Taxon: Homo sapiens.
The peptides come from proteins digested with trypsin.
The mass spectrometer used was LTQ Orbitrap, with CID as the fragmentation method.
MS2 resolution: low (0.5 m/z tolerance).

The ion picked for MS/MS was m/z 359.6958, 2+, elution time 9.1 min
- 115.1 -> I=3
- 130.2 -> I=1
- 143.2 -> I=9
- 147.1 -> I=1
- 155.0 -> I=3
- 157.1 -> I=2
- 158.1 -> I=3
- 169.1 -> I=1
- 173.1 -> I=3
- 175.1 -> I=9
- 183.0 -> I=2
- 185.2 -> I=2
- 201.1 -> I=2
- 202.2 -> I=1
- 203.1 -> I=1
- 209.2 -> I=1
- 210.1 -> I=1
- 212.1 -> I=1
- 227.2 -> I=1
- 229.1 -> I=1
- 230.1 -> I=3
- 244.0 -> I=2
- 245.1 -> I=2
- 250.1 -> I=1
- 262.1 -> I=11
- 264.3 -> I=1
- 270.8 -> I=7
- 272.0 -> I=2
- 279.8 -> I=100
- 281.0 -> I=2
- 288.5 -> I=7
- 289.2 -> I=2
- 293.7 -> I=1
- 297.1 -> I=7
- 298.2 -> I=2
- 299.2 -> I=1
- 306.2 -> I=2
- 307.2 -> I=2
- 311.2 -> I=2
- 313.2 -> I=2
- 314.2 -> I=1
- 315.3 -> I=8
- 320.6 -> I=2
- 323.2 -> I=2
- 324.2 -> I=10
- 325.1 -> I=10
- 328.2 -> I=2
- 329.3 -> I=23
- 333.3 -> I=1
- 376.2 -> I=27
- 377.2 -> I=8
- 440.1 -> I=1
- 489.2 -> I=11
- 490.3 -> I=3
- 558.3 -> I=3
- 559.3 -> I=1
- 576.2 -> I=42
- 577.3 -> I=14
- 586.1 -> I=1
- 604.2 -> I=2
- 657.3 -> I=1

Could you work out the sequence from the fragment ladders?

Since the precursor at m/z 359.6958 has charge 2+, its neutral mass is 717.377 Da.

y series, C-terminal end first, starting from the mass of water plus a proton (19.018):
y1 175.1: +156.1 = R
y2 262.1: +87.0 = S
y3 376.2: +114.1 = N
y4 489.2: +113.0 = L/I
y5 576.2: +87.0 = S
Difference between MH+ and the last y ion: 142.2 = a gap consistent with A + A

b series | from N-terminus | start H+ (1.007):
b2 143.2: +142.2 = a gap consistent with A + A
b3 230.1: +86.9 = S

Partial sequence: <gap 142.2>SLNSR. L = Leu or Ile.

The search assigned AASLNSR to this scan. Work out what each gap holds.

142.2 = AA (calculated 142.074)
Calculated mass 717.377 Da; observed 717.377 Da.

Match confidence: 99%
Assignments: [(279.8, "y5-H2O²⁺"), (576.2, "y5"), (376.2, "y3"), (577.3, "y5 13C"), (489.2, "y4"), (262.1, "y2"), (324.2, "y6²⁺"), (175.1, "y1"), (143.2, "b2"), (315.3, "y6-H2O²⁺ or a4"), (377.2, "y3 13C"), (288.5, "y5²⁺"), (158.1, "y1-NH3"), (115.1, "a2"), (490.3, "y4 13C"), (230.1, "b3"), (558.3, "y5-H2O"), (559.3, "y5-H2O 13C")]